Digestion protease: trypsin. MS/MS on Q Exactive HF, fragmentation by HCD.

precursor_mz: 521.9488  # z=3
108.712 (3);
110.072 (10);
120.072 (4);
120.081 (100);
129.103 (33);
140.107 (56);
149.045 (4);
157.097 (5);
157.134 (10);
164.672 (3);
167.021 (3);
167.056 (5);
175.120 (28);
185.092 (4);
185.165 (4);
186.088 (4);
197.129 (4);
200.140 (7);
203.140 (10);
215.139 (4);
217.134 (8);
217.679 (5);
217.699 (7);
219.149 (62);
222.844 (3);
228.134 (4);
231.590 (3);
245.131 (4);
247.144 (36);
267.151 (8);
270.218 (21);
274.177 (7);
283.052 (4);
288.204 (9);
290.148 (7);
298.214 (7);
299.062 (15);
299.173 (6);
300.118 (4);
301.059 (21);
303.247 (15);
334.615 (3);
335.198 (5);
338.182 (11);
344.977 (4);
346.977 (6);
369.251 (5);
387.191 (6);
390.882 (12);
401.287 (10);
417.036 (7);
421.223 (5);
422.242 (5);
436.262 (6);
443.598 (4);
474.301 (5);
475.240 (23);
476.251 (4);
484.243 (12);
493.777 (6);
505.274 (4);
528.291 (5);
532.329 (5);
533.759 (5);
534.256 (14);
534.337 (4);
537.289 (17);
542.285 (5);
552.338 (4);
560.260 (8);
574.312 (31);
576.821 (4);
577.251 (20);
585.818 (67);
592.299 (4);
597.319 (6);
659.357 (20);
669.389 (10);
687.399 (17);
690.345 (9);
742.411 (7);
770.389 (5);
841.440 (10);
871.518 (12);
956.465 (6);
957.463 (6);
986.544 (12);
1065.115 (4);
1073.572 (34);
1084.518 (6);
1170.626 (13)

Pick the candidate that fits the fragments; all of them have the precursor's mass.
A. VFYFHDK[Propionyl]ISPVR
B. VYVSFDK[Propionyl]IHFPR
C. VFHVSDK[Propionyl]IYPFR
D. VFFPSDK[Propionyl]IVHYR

Chosen: D (VFFPSDK[Propionyl]IVHYR). Count the b and y ions that match: 3 for A, 3 for B, 3 for C and 15 for D.

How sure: 90%
Marked peaks:
110.072 → imm. H
120.081 → imm. F
157.097 → internal PS-28
175.120 → y1
185.092 → internal PS
217.134 → internal FP-28
219.149 → a2
245.131 → internal FP
247.144 → b2
270.218 → internal K[Propionyl]I-28
298.214 → internal K[Propionyl]I
300.118 → internal PSD
338.182 → y2
387.191 → internal SDK[Propionyl]
390.882 → y9^3+
436.262 → y6^2+
475.240 → y3
484.243 → internal PSDK[Propionyl]
493.777 → y7^2+
528.291 → y8-18^2+
534.337 → internal K[Propionyl]IVH
537.289 → y8^2+
574.312 → y4
585.818 → y9^2+
659.357 → y10^2+
687.399 → y5
871.518 → y6
986.544 → y7
1073.572 → y8
1170.626 → y9